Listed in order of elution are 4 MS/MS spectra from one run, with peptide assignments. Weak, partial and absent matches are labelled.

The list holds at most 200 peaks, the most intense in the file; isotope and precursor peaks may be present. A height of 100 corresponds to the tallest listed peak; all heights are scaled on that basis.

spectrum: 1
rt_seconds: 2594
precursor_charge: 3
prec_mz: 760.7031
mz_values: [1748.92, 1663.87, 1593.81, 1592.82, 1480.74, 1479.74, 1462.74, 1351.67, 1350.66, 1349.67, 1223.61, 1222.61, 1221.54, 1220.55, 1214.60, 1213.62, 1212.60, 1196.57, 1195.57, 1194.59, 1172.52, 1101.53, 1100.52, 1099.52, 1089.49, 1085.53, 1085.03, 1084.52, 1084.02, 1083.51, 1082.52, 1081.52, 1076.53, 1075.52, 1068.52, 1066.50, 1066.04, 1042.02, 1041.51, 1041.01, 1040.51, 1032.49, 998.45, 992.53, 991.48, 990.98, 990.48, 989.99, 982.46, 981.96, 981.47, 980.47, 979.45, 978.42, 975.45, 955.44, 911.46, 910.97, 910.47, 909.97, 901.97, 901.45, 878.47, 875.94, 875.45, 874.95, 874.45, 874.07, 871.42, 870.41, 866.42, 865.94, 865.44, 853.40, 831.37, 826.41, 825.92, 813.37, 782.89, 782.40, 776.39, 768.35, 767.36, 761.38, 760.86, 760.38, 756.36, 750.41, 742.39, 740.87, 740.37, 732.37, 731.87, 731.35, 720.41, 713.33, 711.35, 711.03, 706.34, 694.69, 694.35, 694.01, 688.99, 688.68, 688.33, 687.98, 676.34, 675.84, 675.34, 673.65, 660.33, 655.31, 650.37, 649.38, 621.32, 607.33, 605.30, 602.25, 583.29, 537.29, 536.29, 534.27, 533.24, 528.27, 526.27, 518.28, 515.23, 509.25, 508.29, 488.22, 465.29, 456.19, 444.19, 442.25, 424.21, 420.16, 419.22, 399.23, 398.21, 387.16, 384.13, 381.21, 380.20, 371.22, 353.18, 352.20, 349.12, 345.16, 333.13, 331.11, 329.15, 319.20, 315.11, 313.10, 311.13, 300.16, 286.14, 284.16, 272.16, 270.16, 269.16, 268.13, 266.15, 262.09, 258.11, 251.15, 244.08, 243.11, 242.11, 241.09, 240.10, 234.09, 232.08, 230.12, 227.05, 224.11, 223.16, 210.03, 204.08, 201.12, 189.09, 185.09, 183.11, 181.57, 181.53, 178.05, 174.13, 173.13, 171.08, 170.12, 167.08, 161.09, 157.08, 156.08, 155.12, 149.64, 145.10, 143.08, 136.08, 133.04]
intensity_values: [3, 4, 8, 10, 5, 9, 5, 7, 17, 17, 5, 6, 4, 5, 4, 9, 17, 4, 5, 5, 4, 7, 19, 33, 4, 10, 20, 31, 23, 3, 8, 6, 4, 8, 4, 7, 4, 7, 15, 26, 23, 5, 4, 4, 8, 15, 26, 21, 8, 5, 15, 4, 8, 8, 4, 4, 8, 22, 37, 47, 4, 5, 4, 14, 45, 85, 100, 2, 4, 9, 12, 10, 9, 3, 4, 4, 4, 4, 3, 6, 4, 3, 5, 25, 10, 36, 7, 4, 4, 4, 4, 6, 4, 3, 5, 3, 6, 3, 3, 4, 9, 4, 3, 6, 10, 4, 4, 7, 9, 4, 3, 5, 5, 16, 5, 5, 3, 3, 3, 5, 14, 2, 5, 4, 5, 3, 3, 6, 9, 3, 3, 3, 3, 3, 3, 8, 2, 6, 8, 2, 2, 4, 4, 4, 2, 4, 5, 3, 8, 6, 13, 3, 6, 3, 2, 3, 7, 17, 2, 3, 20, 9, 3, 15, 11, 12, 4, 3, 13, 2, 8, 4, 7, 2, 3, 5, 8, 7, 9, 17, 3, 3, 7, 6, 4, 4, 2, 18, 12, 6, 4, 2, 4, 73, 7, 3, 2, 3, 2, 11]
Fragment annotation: y1 = 156.08 | y1 M+1 = 157.08 | internal-PS-H2O = 167.08 | internal-ST-H2O = 171.08 | a2 = 173.13 | a2 M+1 = 174.13 | b2-H2O = 183.11 | internal-PS = 185.09 | internal-ST = 189.09 | b2 = 201.12 | internal-C(cam)A-CO = 204.08 | internal-C(cam)A = 232.08 | internal-TC(cam)-CO = 234.09 | internal-EQ-H2O = 240.10 | internal-QN = 243.11 | internal-TC(cam)-H2O = 244.08 | y2-H2O = 251.15 | internal-EQ = 258.11 | internal-TC(cam) = 262.09 | internal-PST-H2O = 268.13 | y2 = 269.16 | b3-H2O = 284.16 | internal-PST = 286.14 | internal-TC(cam)A-H2O = 315.11 | internal-STC(cam)-H2O = 331.11 | internal-TC(cam)A = 333.13 | internal-STC(cam) = 349.12 | internal-TLH = 352.20 | y3-H2O = 380.20 | internal-EQE = 387.16 | y3 = 398.21 | internal-PSTL = 399.23 | internal-STC(cam)A = 420.16 | b4-H2O = 444.19 | b5-H2O = 515.23 | y4 = 526.27 | b5 = 533.24 | internal-PSTLH = 536.29 | internal-PSTLH M+1 = 537.29 | internal-PSTLHI = 649.38 | internal-PSTLHI M+1 = 650.37 | y5 = 655.31 | y11^2 = 675.34 | y11^2 M+1 = 675.84 | y11^2 M+2 = 676.34 | y12^2 = 731.87 | y12^2 M+1 = 732.37 | y6 = 756.36 | y13^2 = 782.40 | y14^2 = 825.92 | y14^2 M+1 = 826.41 | y15-H2O^2 = 865.44 | y15-H2O^2 M+1 = 865.94 | y7 = 870.41 | y7 M+1 = 871.42 | y15^2 = 874.45 | y15^2 M+1 = 874.95 | y15^2 M+2 = 875.45 | y15^2 M+3 = 875.94 | y16-NH3^2 = 901.45 | y16^2 = 909.97 | y16^2 M+1 = 910.47 | y16^2 M+2 = 910.97 | y16^2 M+3 = 911.46 | y8-H2O = 980.47 | y17-NH3^2 = 981.47 | y17-NH3^2 M+1 = 981.96 | y17-NH3^2 M+2 = 982.46 | y17^2 = 989.99 | y17^2 M+1 = 990.48 | y17^2 M+2 = 990.98 | y17^2 M+3 = 991.48 | y8 = 998.45 | y18^2 = 1040.51 | y18^2 M+1 = 1041.01 | y18^2 M+2 = 1041.51 | y18^2 M+3 = 1042.02 | b10 = 1068.52 | y19-NH3^2 = 1075.52 | y9-H2O = 1081.52 | y9-H2O M+1 = 1082.52 | y19^2 = 1084.02 | y19^2 M+1 = 1084.52 | y19^2 M+2 = 1085.03 | y19^2 M+3 = 1085.53 | y9 = 1099.52 | y9 M+1 = 1100.52 | y9 M+2 = 1101.53 | y10-H2O = 1194.59 | y10-NH3 = 1195.57 | y10-NH3 M+1 = 1196.57 | y10 = 1212.60 | y11 = 1349.67 | y12 = 1462.74
Proposed sequence: ISTC(cam)APSTLHITQNTEQELH (confident)
Modified residues: carbamidomethylation on C4; Error: +1.0 ppm; Bonds covered: 19 of 19; Organism: Homo sapiens; Stretches of unproven order: none

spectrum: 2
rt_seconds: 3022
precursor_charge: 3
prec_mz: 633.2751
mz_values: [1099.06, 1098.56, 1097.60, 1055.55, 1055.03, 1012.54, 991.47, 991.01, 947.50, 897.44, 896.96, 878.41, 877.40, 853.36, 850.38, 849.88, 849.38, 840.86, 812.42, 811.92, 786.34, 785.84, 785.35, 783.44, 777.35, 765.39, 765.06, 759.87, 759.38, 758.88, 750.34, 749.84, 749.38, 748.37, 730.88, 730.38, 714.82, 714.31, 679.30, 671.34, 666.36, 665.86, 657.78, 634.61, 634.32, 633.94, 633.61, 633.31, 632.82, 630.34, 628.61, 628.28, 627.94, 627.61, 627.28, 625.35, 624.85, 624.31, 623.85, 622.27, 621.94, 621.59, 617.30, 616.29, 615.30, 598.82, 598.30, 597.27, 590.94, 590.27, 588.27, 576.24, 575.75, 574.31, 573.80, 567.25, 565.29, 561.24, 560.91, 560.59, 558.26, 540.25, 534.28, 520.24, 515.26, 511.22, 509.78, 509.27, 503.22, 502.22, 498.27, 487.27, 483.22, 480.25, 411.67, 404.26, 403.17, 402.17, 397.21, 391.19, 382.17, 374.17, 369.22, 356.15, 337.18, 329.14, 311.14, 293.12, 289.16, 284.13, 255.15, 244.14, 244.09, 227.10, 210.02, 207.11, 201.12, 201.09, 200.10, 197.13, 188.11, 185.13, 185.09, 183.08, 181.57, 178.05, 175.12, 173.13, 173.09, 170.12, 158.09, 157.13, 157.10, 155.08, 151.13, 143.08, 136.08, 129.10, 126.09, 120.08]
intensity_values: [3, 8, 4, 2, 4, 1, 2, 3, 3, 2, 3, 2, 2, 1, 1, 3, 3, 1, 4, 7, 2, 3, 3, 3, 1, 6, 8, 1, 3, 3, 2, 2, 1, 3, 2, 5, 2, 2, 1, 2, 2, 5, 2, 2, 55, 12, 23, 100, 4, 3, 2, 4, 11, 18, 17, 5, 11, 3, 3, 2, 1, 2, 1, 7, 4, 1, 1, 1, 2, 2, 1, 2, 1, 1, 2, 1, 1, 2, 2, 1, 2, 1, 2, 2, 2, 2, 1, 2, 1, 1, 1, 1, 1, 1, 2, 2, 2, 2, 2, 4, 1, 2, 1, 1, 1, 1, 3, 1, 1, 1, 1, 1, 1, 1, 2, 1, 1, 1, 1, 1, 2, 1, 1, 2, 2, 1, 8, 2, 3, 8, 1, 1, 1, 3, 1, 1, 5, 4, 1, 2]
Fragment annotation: y1-NH3 = 158.09 | a2 = 173.09 | y1 = 175.12 | b2-H2O = 183.08 | b2 = 201.09 | b3-H2O = 311.14 | b3 = 329.14 | y3-NH3 = 374.17 | b4-H2O = 382.17 | y3 = 391.19 | y4-H2O = 502.22 | y4-NH3 = 503.22 | y4 = 520.24 | y16^3 = 590.27 | y5-NH3 = 616.29 | y5-NH3 M+1 = 617.30 | parent-H2O^3 = 627.28 | parent-H2O^3 M+1 = 627.61 | parent-H2O^3 M+2 = 627.94 | parent-H2O^3 M+3 = 628.28 | y12^2 = 714.31 | y12^2 M+1 = 714.82 | y6 = 748.37 | y13^2 = 749.84 | y13^2 M+1 = 750.34 | y14^2 = 785.35 | y14^2 M+1 = 785.84 | y14^2 M+2 = 786.34 | y15-NH3^2 = 840.86 | y15^2 = 849.38 | y15^2 M+1 = 849.88 | y15^2 M+2 = 850.38 | y7 = 877.40
Proposed sequence: EAQAALAEAQEDLESER with a calcium ion in place of two protons (+37.947 Da); the site is not settled (possible)

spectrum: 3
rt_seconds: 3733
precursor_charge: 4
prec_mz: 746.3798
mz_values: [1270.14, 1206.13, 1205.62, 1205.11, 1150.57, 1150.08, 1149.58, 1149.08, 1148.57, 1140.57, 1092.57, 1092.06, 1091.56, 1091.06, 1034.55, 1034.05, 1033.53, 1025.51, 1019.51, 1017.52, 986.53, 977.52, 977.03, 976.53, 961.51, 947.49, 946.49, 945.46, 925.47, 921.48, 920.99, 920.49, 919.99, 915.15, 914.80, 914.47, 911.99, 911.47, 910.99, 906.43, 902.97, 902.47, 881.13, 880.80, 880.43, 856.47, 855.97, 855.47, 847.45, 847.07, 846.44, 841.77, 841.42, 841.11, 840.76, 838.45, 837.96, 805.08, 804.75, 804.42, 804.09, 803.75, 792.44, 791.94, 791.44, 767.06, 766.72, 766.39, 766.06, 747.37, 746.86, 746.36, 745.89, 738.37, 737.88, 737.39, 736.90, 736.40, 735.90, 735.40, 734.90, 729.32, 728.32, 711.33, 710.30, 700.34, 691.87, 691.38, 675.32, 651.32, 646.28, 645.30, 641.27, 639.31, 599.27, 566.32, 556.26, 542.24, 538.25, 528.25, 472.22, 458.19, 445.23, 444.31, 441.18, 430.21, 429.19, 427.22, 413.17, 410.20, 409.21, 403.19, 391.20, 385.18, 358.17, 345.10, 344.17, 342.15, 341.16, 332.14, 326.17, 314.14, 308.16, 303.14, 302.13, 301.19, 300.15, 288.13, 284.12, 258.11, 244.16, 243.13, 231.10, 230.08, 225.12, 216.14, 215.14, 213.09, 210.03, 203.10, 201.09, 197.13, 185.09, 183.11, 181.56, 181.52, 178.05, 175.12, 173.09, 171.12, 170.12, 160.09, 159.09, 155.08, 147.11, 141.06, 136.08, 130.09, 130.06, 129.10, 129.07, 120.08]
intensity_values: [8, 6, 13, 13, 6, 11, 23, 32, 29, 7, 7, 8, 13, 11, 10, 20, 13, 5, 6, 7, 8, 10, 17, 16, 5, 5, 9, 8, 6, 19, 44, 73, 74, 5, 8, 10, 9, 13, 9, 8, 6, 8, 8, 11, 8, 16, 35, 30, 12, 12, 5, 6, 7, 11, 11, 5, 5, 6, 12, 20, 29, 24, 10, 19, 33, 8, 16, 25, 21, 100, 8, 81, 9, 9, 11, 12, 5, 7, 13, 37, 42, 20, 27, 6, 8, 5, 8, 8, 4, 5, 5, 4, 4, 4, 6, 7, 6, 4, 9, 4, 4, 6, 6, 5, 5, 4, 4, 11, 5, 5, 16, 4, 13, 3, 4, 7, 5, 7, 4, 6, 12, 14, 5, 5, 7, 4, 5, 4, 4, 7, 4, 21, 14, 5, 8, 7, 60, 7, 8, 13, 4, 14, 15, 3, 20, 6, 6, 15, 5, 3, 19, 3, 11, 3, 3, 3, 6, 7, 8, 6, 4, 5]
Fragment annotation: Y immonium = 136.08 | y1 = 175.12 | internal-TT-H2O = 185.09 | internal-TT = 203.10 | internal-TE-H2O = 213.09 | a2 = 215.14 | a2 M+1 = 216.14 | b2-H2O = 225.12 | internal-TE = 231.10 | b2 = 243.13 | internal-EQ = 258.11 | internal-TTE-H2O = 314.14 | b3-H2O = 326.17 | internal-TTE = 332.14 | internal-DNN(deam) = 345.10 | b4-H2O = 427.22 | y3 = 444.31 | b4 = 445.23 | internal-IDNN(deam) = 458.19 | b5-H2O = 556.26 | y9^2 = 566.32 | y11^2 = 691.38 | y12^2 = 734.90 | y12^2 M+1 = 735.40 | y12^2 M+2 = 735.90 | y12^2 M+3 = 736.40 | y19^3 = 766.06 | y19^3 M+1 = 766.39 | y19^3 M+2 = 766.72 | y19^3 M+3 = 767.06 | y13^2 = 791.44 | y13^2 M+1 = 791.94 | y13^2 M+2 = 792.44 | y20^3 = 803.75 | y20^3 M+1 = 804.09 | y20^3 M+2 = 804.42 | y20^3 M+3 = 804.75 | y14^2 = 855.47 | y14^2 M+1 = 855.97 | y22^3 = 880.43 | y15-H2O^2 = 910.99 | y15-NH3^2 = 911.47 | y15^2 = 919.99 | y15^2 M+1 = 920.49 | y15^2 M+2 = 920.99 | y16^2 = 976.53 | y16^2 M+1 = 977.03 | y8-NH3 = 986.53 | y17-NH3^2 = 1025.51 | y17^2 = 1034.05 | y17^2 M+1 = 1034.55 | y18^2 = 1091.06 | y18^2 M+1 = 1091.56 | y18^2 M+2 = 1092.06 | y18^2 M+3 = 1092.57 | y19^2 = 1148.57 | y19^2 M+1 = 1149.08 | y19^2 M+2 = 1149.58 | y19^2 M+3 = 1150.08 | y20^2 = 1205.11
Proposed sequence: ELTTEIDNN(deam)IEQISSYKSEITELRR (likely); ELTTEIDN(deam)NIEQISSYKSEITELRR (unlikely)
Organism: Homo sapiens

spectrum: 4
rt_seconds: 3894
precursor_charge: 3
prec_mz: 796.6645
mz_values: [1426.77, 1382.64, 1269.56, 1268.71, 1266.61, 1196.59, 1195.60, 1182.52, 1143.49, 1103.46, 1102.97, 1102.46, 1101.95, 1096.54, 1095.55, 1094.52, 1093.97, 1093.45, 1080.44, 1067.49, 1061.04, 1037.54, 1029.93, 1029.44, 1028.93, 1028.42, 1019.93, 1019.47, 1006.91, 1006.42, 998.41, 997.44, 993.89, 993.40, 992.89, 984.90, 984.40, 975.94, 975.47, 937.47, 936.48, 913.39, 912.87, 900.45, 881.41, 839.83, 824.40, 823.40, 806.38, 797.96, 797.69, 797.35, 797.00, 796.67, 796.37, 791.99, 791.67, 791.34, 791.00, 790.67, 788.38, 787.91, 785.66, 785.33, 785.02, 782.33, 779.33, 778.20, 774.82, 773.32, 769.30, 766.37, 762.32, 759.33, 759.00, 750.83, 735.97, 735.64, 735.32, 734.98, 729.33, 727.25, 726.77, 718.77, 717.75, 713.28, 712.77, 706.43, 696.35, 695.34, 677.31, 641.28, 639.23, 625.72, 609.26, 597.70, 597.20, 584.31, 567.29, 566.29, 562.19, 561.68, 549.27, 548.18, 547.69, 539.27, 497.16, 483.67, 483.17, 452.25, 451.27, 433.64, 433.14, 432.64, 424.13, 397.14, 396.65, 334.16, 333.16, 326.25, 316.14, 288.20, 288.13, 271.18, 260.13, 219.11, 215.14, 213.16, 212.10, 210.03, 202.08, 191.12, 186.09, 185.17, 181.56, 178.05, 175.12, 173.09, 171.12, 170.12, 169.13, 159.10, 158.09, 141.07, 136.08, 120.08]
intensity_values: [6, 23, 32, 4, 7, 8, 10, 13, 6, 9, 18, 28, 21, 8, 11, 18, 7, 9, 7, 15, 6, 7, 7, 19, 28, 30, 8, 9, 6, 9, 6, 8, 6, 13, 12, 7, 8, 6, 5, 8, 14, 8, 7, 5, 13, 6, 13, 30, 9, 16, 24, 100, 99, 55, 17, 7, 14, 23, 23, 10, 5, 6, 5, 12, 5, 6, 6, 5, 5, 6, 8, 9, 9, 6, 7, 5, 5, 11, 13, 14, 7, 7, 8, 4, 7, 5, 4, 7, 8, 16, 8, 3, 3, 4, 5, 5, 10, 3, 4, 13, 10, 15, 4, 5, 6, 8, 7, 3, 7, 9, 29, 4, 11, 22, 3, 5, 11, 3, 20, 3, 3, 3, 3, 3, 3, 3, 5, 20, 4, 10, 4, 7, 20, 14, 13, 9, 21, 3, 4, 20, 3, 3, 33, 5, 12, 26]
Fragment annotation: F immonium = 120.08 | Y immonium = 136.08 | a2 = 158.09 | a2 M+1 = 159.10 | y1 = 175.12 | b2 = 186.09 | internal-TGT = 260.13 | y2-NH3 = 271.18 | y2 = 288.20 | b3 = 333.16 | b3 M+1 = 334.16 | y3 = 451.27 | y9-NH3^2 = 539.27 | y4-NH3 = 549.27 | y4 = 566.29 | y5 = 695.34 | y5 M+1 = 696.35 | y18^3 = 734.98 | parent-H2O^3 = 790.67 | parent-NH3^3 = 791.00 | parent-NH3^3 M+1 = 791.34 | parent-NH3^3 M+2 = 791.67 | parent^3 = 796.67 | parent^3 M+1 = 797.00 | y6-NH3 = 806.38 | y6 = 823.40 | y6 M+1 = 824.40 | y15^2 = 912.87 | y7 = 936.48 | y16-NH3^2 = 984.40 | y16-NH3^2 M+1 = 984.90 | y16^2 = 992.89 | y17^2 = 1028.42 | y17^2 M+1 = 1028.93 | y8 = 1037.54 | y18-NH3^2 = 1093.45 | y18^2 = 1101.95 | y18^2 M+1 = 1102.46 | y18^2 M+2 = 1102.97 | y18^2 M+3 = 1103.46 | y10 = 1195.60 | y10 M+1 = 1196.59
Proposed sequence: NAFAC(cam)FDEEATGTIQEDYLR + a calcium ion in place of two protons (+37.947 Da) (site open) (probable)

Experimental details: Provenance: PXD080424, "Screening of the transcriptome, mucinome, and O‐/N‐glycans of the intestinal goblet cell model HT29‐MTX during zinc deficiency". The biological source of the sample is Homo sapiens. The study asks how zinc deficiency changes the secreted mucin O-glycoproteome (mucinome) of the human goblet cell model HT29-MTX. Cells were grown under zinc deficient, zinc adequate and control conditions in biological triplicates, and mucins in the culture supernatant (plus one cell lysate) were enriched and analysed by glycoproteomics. Proteins were subjected to digestion with trypsin. Spectra were acquired by HCD fragmentation; the instrument was Orbitrap Eclipse.